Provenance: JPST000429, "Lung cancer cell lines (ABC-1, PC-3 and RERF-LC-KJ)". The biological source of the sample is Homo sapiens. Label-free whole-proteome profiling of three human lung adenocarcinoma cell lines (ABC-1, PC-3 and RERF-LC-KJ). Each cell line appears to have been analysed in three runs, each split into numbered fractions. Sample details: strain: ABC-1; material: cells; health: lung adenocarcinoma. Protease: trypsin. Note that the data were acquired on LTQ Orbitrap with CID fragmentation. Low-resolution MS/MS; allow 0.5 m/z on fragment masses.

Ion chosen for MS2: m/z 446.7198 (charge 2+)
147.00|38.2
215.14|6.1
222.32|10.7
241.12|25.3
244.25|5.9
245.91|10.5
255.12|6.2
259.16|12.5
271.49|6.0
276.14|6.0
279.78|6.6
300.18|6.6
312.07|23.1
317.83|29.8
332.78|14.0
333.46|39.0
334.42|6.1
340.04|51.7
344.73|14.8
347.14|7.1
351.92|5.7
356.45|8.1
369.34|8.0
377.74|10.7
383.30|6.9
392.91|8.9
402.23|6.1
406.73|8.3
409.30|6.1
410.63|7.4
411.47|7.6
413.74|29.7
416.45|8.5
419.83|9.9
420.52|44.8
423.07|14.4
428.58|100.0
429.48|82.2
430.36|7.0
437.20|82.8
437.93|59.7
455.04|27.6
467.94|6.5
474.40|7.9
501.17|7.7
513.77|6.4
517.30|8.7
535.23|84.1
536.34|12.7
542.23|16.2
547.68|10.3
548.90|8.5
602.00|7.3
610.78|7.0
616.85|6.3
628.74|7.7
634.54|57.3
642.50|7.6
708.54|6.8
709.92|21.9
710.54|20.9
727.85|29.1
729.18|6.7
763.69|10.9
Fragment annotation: 535.23: y5 | 437.93: parent-H2O(2+) | 634.54: y6 | 420.52: y4 | 333.46: y3 | 147.00: y1 | 317.83: y6(2+) | 241.12: b2-H2O | 542.23: b5-H2O | 536.34: y5 iso1 | 259.16: b2 | 763.69: y7 | 517.30: y5-H2O
Best hit: EEVDSSVK (0.99)
Elemental formula: C36H61N9O17; Theoretical neutral mass: 891.4185 Da; Mass error: +7.3 ppm; Intensity explained: 36%; Bonds covered: 6 of 7; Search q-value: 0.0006; Protein match: SPATS2-like protein (SPATS2L, Q9NUQ6); Residues whose order the peaks leave open: S6-V7